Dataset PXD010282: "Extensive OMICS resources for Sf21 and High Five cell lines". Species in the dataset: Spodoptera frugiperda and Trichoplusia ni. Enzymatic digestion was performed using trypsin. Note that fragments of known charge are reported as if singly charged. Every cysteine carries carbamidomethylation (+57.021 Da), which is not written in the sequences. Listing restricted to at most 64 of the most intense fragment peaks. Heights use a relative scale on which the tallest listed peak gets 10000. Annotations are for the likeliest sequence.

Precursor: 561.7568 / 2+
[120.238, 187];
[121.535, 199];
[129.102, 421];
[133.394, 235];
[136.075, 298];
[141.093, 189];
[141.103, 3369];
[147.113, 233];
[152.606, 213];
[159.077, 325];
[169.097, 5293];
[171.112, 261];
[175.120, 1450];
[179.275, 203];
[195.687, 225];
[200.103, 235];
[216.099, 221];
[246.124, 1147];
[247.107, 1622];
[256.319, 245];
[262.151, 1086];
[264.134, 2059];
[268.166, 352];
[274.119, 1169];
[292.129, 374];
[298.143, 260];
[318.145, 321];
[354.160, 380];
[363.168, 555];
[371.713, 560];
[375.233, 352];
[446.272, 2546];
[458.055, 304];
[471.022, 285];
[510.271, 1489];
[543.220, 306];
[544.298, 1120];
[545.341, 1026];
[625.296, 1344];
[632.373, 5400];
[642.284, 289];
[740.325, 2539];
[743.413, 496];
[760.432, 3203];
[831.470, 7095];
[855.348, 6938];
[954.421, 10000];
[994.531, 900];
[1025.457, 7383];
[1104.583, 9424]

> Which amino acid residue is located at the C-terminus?
R = arginine.

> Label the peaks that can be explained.
175.120 = y1, 262.151 = y2, 510.271 = y4, 625.296 = y5, 740.325 = y6, 855.348 = y7, 954.421 = y8, 1025.457 = y9, 169.097 = b2, 268.166 = b3, 141.103 = a2, 171.112 = internal-AV

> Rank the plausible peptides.
- PAVDDDTFSR: 99%